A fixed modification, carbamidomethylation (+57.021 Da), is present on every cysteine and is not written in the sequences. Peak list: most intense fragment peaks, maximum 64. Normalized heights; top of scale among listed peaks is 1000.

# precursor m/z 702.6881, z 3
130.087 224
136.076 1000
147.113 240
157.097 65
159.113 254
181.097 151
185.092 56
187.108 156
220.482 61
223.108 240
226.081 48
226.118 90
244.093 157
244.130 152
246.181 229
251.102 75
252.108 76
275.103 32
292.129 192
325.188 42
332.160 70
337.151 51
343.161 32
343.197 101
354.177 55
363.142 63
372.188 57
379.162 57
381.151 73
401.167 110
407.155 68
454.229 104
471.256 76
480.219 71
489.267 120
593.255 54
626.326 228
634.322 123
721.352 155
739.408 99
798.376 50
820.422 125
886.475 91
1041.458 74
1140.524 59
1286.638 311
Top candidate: VSYQDKVPSTDFLHNEVK (secure)
Theoretical neutral mass: 2105.0429 Da
Matched intensity: 84%
Bonds covered: 10 of 17
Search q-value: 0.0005
Protein: SMB domain-containing protein (F6VTD3)
Organism: Equus caballus
Measured neutral mass: 2105.042 Da
Marked peaks:
130.087 224 y1-NH3
136.076 1000 imm. Y
147.113 240 y1
157.097 65 internal-PS-CO
159.113 254 a2
181.097 151 unknown
185.092 56 internal-PS
187.108 156 b2
220.482 61 unknown
223.108 240 internal-SY-CO
226.081 48 unknown
226.118 90 unknown
244.093 157 internal-QD
244.130 152 internal-DK
246.181 229 y2
251.102 75 internal-SY
252.108 76 internal-HN
275.103 32 unknown
292.129 192 internal-YQ
325.188 42 unknown
332.160 70 b3-H2O
337.151 51 unknown
343.161 32 internal-NEV
343.197 101 internal-DKV
354.177 55 unknown
363.142 63 internal-HNE-H2O
372.188 57 internal-QDK
379.162 57 internal-SYQ
381.151 73 internal-HNE
401.167 110 internal-PSTD
407.155 68 internal-YQD
454.229 104 unknown
471.256 76 y4-H2O
480.219 71 internal-HNEV
489.267 120 y4
593.255 54 b5
626.326 228 y5
634.322 123 unknown
721.352 155 b6
739.408 99 y6
798.376 50 unknown
820.422 125 b7
886.475 91 y7
1041.458 74 unknown
1140.524 59 unknown
1286.638 311 y11

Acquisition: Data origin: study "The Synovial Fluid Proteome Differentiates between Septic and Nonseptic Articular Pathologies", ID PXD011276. The sample analysed here came from Equus caballus. The study profiles the equine synovial fluid proteome to find protein markers that separate septic from non-septic joint disease, and osteoarthritis from osteochondrosis. Synovial fluid from clinically diagnosed horses and from healthy abattoir joints was compared by label-free quantitative proteomics. The runs here cover the healthy, osteoarthritis and osteochondrosis groups. Sample details: material: synovial fluid; health: osteochondrosis; extract: ProteoMiner low-abundance protein enrichment, on-bead tryptic digest. Proteins were subjected to digestion with trypsin. The spectra were recorded on Q Exactive.